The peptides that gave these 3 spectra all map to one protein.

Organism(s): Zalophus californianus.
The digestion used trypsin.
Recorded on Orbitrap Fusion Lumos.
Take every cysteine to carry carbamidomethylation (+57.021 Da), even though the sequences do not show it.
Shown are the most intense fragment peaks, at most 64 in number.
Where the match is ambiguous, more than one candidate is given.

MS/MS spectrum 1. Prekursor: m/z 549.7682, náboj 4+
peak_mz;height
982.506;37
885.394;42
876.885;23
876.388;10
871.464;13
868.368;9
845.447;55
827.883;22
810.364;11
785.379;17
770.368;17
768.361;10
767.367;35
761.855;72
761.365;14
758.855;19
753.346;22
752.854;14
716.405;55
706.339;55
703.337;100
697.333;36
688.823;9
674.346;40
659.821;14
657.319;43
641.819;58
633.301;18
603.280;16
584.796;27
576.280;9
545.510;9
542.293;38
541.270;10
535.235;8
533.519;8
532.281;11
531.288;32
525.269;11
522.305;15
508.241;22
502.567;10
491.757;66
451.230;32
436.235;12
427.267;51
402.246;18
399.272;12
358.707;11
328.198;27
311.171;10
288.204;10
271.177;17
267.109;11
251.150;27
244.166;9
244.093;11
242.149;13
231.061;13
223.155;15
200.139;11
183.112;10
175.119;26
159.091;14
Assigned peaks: 175.119 y1, 288.204 y2, 402.246 y3, 531.288 y4, 716.405 y6, 358.707 y6²⁺, 845.447 y7, 982.506 y8, 491.757 y8²⁺, 584.796 y9²⁺, 641.819 y10²⁺, 706.339 y11²⁺, 770.368 y12²⁺, 827.883 y13²⁺, 885.394 y14²⁺, 200.139 b2, 271.177 b3, 328.198 b4, 427.267 b5, 542.293 b6, 657.319 b7, 785.379 b8, 576.280 y9-NH3²⁺, 633.301 y10-NH3²⁺, 697.333 y11-H2O²⁺, 761.365 y12-H2O²⁺, 761.855 y12-NH3²⁺, 876.388 y14-H2O²⁺, 876.885 y14-NH3²⁺, 183.112 b2-NH3, 311.171 b4-NH3, 525.269 b6-NH3, 767.367 b8-H2O, 399.272 a5, 545.510 precursor-NH3⁴⁺, 231.061 int. DD, 244.093 int. DQ, 267.109 int. HE, 159.091 imm W
First choice: KAAGVDDQENWHEGKENIR - firm

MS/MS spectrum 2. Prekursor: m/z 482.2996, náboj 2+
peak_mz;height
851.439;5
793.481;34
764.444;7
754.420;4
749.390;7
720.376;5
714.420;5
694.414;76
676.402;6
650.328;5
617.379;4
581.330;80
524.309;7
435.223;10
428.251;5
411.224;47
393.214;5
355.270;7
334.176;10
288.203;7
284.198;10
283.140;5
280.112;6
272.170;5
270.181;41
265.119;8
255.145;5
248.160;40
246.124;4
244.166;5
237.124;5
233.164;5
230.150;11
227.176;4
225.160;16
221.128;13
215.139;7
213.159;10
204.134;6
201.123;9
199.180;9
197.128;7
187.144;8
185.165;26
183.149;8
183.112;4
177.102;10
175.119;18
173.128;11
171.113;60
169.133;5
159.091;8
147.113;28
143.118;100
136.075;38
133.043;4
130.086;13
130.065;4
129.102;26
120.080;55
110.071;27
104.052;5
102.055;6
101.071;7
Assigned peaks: 147.113 y1, 248.160 y2, 411.224 y3, 524.309 y4, 581.330 y5, 694.414 y6, 793.481 y7, 171.113 b2, 270.181 b3, 129.102 y1-H2O, 130.086 y1-NH3, 230.150 y2-H2O, 393.214 y3-H2O, 676.402 y6-H2O, 143.118 a2, 185.165 int. LV-CO, 213.159 int. LV, 237.124 int. YT-CO, 265.119 int. YT, 284.198 int. LGI, 334.176 int. GIY, 435.223 int. GIYT, 136.075 imm Y
First choice: GLVLGIYTK - firm

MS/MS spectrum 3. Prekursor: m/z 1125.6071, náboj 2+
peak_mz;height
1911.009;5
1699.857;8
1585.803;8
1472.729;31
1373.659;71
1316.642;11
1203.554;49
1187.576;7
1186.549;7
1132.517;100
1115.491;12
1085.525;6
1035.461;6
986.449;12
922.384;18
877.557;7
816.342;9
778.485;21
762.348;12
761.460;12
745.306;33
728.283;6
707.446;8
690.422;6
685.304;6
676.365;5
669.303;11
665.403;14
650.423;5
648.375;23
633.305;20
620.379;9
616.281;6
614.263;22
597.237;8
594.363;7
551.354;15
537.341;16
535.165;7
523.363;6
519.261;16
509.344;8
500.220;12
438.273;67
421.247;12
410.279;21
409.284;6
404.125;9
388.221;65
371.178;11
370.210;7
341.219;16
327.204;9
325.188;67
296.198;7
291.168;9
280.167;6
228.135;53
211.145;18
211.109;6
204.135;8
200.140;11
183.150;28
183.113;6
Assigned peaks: 204.135 y2, 291.168 y3, 388.221 y4, 519.261 y5, 633.305 y6, 762.348 y7, 922.384 y8, 1035.461 y9, 1132.517 y10, 1203.554 y11, 1316.642 y12, 1373.659 y13, 1472.729 y14, 1585.803 y15, 1699.857 y16, 228.135 b2, 341.219 b3, 438.273 b4, 551.354 b5, 665.403 b6, 778.485 b7, 877.557 b8, 370.210 y4-H2O, 616.281 y6-NH3, 1115.491 y10-NH3, 211.109 b2-NH3, 421.247 b4-NH3, 648.375 b6-NH3, 761.460 b7-NH3, 200.140 a2, 410.279 a4, 523.363 a5, 183.150 int. LP-CO, 211.145 int. LP, 325.188 int. NLP, 327.204 int. NLV, 371.178 int. PLC, 404.125 int. CEN, 500.220 int. PLCE, 535.165 int. CENM, 537.341 int. PINLV, 594.363 int. PINLVG, 614.263 int. PLCEN, 745.306 int. PLCENM
First choice: LNLPINLVGLAPLCENMPSGK - firm

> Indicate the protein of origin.
Cytosol aminopeptidase (LAP3, A0A6J2DK15).

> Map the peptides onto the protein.
GLVLGIYTK (35-43), KAAGVDDQENWHEGKENIR (104-122), LNLPINLVGLAPLCENMPSGK (322-342).

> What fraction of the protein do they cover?
Coverage by residue: 49 of 519 (9%).